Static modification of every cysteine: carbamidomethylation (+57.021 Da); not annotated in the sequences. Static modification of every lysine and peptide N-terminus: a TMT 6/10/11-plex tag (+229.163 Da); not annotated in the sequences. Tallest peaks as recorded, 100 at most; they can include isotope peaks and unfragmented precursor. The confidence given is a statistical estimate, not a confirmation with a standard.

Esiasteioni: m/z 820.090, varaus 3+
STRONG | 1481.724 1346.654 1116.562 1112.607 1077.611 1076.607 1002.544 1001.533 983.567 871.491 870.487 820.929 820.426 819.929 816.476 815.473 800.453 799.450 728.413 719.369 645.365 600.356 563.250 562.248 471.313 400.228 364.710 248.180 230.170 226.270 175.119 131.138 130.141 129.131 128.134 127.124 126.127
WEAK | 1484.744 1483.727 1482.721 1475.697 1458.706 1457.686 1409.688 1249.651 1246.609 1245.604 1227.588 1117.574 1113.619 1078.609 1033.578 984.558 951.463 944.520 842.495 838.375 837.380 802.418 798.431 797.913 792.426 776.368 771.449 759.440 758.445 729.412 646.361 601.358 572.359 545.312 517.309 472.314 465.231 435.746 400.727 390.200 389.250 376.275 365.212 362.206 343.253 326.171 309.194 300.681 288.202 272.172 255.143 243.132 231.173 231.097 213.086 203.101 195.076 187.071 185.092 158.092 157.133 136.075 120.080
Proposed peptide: LQEQAALETEDGEGLQQTLR, probability 0.99
Mods: only the fixed ones
Calculated mass: 2457.2550 Da
Bonds covered: 19 of 19
Protein match: Rootletin (CROCC, Q5TZA2)
Annotation: 126.13 is tag reporter | 127.12 is tag reporter | 128.13 is tag reporter | 129.13 is tag reporter | 130.14 is tag reporter | 131.14 is tag reporter | 158.09 is y1-17 | 175.12 is y1 | 187.07 is internal GE | 203.10 is internal ET-28 | 213.09 is internal ET-18 | 230.17 is whole tag | 231.10 is internal ET | 231.17 is whole tag isotope | 243.13 is internal LE | 288.20 is y2 | 343.25 is b1 | 389.25 is y3 | 471.31 is b2 | 472.31 is b2 isotope | 517.31 is y4 | 572.36 is a3 | 600.36 is b3 | 601.36 is b3 isotope | 645.37 is y5 | 728.41 is b4 | 729.41 is b4 isotope | 758.45 is y6 | 799.45 is b5 | 800.45 is b5 isotope | 815.47 is y7 | 816.48 is y7 isotope | 842.50 is a6 | 870.49 is b6 | 871.49 is b6 isotope | 944.52 is y8 | 983.57 is b7 | 1001.53 is y9 | 1002.54 is y9 isotope | 1112.61 is b8 | 1113.62 is b8 isotope | 1116.56 is y10 | 1117.57 is y10 isotope | 1227.59 is y11-18 | 1245.60 is y11 | 1246.61 is y11 isotope | 1346.65 is y12 | 1457.69 is y13-18 | 1475.70 is y13

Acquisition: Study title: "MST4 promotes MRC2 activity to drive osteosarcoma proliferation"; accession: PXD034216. Sample source (organism): Homo sapiens. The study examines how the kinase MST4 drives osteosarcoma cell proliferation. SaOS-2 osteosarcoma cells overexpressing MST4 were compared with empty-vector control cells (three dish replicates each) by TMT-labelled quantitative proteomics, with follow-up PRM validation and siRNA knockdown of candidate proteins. Recorded for this sample: strain: SaOS-2; material: osteosarcoma cells; tmt mix: MST4 overexpression and empty vector control, three replicates each. For digestion, trypsin was used. Run on Orbitrap Fusion, fragmented with HCD.